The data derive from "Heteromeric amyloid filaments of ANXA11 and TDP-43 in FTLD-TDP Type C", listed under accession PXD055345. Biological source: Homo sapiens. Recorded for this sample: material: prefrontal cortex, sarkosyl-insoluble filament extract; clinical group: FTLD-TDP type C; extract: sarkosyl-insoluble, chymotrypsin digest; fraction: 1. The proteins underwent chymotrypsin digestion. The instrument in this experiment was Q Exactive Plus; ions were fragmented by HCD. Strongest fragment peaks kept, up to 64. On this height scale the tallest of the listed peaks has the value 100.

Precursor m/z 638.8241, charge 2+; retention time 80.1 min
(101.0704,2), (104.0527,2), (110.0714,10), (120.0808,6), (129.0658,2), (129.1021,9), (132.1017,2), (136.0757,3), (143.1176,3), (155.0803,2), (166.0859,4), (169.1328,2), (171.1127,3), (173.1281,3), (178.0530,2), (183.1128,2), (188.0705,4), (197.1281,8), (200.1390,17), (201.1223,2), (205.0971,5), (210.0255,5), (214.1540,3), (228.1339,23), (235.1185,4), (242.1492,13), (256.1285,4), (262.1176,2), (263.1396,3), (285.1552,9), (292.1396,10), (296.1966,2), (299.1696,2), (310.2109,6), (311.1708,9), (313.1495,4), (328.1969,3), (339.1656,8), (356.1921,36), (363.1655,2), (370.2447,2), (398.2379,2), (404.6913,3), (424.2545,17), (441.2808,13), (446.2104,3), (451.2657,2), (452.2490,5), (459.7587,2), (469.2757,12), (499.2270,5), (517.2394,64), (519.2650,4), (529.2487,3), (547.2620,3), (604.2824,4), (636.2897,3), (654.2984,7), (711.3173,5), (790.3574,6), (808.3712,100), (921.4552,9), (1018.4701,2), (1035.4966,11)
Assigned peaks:
  205.0971 y1 +W
  262.1176 y2 +G
  363.1655 y3 +T
  517.2394 y5 +PG
  654.2984 y6 +H
  711.3173 y7 +G
  808.3712 y8 +P
  404.6913 y8²⁺
  921.4552 y9 +I
  1035.4966 y10 +N
  129.0658 b2 +AG
  242.1492 b3 +I
  356.1921 b4 +N
  469.2757 b5 +I
  499.2270 y5-H2O
  636.2897 y6-H2O
  790.3574 y8-H2O
  1018.4701 y10-NH3
  339.1656 b4-NH3
  451.2657 b5-H2O
  452.2490 b5-NH3
  101.0704 a2
  214.1540 a3
  328.1969 a4
  441.2808 a5
  143.1176 internal-GI-CO
  155.0803 internal-PG
  171.1127 internal-GI
  200.1390 internal-IN-CO
  228.1339 internal-IN
  235.1185 internal-HP
  256.1285 internal-PGT
  285.1552 internal-GIN
  292.1396 internal-PGH
  313.1495 internal-PGTG
  398.2379 internal-GINI
  446.2104 internal-PGHPG
  547.2620 internal-PGHPGT
  110.0714 Imm-H
ID: AGINIPGHPGTGW
Confidence in the match: confident, 99%
Elemental formula: C58H85N17O16; Theoretical neutral mass: 1275.6360 Da; Precursor mass error: -1.9 ppm; Intensity explained: 79%; Bond coverage: 10 of 12; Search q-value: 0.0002; Precursor neutral mass: 1275.634 Da